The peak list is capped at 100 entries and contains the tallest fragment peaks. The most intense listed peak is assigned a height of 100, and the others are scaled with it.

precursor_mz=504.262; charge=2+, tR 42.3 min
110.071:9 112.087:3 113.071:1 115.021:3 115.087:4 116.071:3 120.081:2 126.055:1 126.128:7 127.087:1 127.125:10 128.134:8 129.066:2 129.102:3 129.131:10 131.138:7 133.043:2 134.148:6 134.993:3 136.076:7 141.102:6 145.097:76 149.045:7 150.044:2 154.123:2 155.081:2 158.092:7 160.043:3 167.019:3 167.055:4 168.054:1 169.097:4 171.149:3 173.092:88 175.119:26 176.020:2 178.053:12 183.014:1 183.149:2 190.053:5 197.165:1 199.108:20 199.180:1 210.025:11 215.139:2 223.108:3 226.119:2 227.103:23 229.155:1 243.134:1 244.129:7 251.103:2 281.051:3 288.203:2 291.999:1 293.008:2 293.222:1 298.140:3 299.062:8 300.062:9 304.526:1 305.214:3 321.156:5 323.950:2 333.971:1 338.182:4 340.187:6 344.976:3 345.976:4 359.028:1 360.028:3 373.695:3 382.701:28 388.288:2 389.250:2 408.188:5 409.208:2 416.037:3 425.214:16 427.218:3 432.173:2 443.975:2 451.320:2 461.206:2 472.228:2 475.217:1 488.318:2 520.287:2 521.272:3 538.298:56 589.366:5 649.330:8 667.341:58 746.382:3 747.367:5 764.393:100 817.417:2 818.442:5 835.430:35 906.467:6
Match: TAAPELSYR
Confidence: confident
Chemical formula: C44H70N12O15 | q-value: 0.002 | Source protein: Myogenesis-regulating glycosidase (Myorg, Q69ZQ1) | Location: 273-281 | Species: Mus musculus
Identified fragments: immonium R-NH3 = 112.087, immonium Y = 136.076, internal-AP-CO = 141.102, a2 = 145.097, b2-H2O = 155.081, y1-NH3 = 158.092, internal-AP = 169.097, b2 = 173.092, y1 = 175.119, internal-PE-CO = 199.108, internal-EL-CO = 215.139, internal-SY-CO = 223.108, b3-H2O = 226.119, internal-PE = 227.103, internal-EL = 243.134, b3 = 244.129, internal-SY = 251.103, internal-APE = 298.140, y2-NH3 = 321.156, y2 = 338.182, internal-PEL = 340.187, y6-H2O^2 = 373.695, y6^2 = 382.701, y3-NH3 = 408.188, y3 = 425.214, internal-PELS = 427.218, y4-H2O = 520.287, y4-NH3 = 521.272, y4 = 538.298, y5-H2O = 649.330, y5 = 667.341, y6-H2O = 746.382, y6-NH3 = 747.367, y6 = 764.393, y7-H2O = 817.417, y7 = 835.430, y8 = 906.467

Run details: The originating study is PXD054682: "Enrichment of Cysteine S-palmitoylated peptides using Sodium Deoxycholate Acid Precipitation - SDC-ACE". Organisms in this study: Acyrthosiphon pisum and Mus musculus. Recorded for this sample: material: tissue membrane protein fraction (pooled TMT mix of six tissues); tmt channels: kidney, heart, brain, liver, brown adipose tissue, white adipose tissue (2 replicates each), tissue mixture; extract: SDC-ACE enriched de-palmitoylated peptides; method: TMTpro labelling, high pH RP fractionation, Orbitrap Exploris 480, HCD; fraction: high pH fraction 01. The protein sample was treated with trypsin for digestion. The method of fragmentation was HCD.